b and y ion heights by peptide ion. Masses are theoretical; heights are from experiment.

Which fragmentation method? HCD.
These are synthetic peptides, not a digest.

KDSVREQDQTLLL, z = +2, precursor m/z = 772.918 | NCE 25
244.129 3.0 = b2
245.186 8.0 = y2
358.270 1.0 = y3
543.762 3.0 = b9 2+
587.376 2.0 = y5
594.286 21.0 = b10 2+
650.828 85.0 = b11 2+
707.370 100.0 = b12 2+
715.373 2.0 = b6
843.432 2.0 = b7
958.459 6.0 = b8
1086.517 3.0 = b9
1187.565 2.0 = b10
1300.649 4.0 = b11
1301.706 3.0 = y11
1416.733 1.0 = y12

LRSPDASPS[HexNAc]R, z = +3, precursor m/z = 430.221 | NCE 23
175.119 23.0 = y1
270.192 18.0 = b2
357.224 7.0 = b3
364.190 10.0 = b7 2+
569.304 100.0 = b5
640.341 22.0 = b6
727.373 34.0 = b7

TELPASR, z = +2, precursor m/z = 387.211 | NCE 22
175.119 3.0 = y1
215.624 10.0 = y4 2+
231.098 84.0 = b2
272.166 15.0 = y5 2+
333.188 2.0 = y3
344.182 18.0 = b3
430.241 100.0 = y4
543.325 59.0 = y5
672.367 3.0 = y6

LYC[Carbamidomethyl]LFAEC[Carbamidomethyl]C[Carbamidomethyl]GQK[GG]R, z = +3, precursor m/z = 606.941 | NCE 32
175.119 29.0 = y1
277.155 35.0 = b2
301.672 3.0 = y4 2+
417.257 21.0 = y2
437.185 64.0 = b3
461.703 25.0 = y6 2+
526.224 12.0 = y7 2+
545.315 20.0 = y3
561.743 22.0 = y8 2+
602.337 79.0 = y4
635.277 42.0 = y9 2+
691.819 19.0 = y10 2+
697.338 8.0 = b5
762.368 82.0 = y5
768.375 5.0 = b6
771.834 25.0 = y11 2+
922.398 100.0 = y6
1051.441 77.0 = y7
1122.478 87.0 = y8
1269.546 70.0 = y9
1382.630 9.0 = y10

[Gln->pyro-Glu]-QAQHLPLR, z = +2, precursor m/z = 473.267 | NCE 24
175.119 12.0 = y1
183.076 1.0 = b2
288.203 2.0 = y2
311.135 5.0 = b3
318.203 24.0 = y5 2+
382.232 4.0 = y6 2+
385.256 100.0 = y3
448.194 49.0 = b4
498.340 37.0 = y4
561.278 43.0 = b5
635.399 12.0 = y5
658.331 1.0 = b6
771.415 4.0 = b7

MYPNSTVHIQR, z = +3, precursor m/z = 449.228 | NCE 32
175.119 25.0 = y1
277.164 20.0 = y4 2+
295.111 16.0 = b2
303.178 30.0 = y2
326.698 9.0 = y5 2+
377.222 7.0 = y6 2+
416.262 44.0 = y3
420.738 28.0 = y7 2+
477.759 43.0 = y8 2+
526.286 100.0 = y9 2+
553.320 89.0 = y4
607.817 5.0 = y10 2+
652.389 45.0 = y5
753.437 37.0 = y6
840.469 79.0 = y7
954.512 56.0 = y8

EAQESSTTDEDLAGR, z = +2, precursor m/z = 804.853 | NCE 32
175.119 6.0 = y1
201.087 7.0 = b2
232.140 22.0 = y2
303.178 22.0 = y3
329.146 25.0 = b3
416.262 35.0 = y4
458.188 10.0 = b4
531.289 19.0 = y5
545.220 4.0 = b5
660.331 33.0 = y6
704.813 2.0 = y13 2+
775.358 35.0 = y7
876.406 54.0 = y8
977.453 51.0 = y9
1064.485 75.0 = y10
1151.517 100.0 = y11
1280.560 54.0 = y12
1408.619 4.0 = y13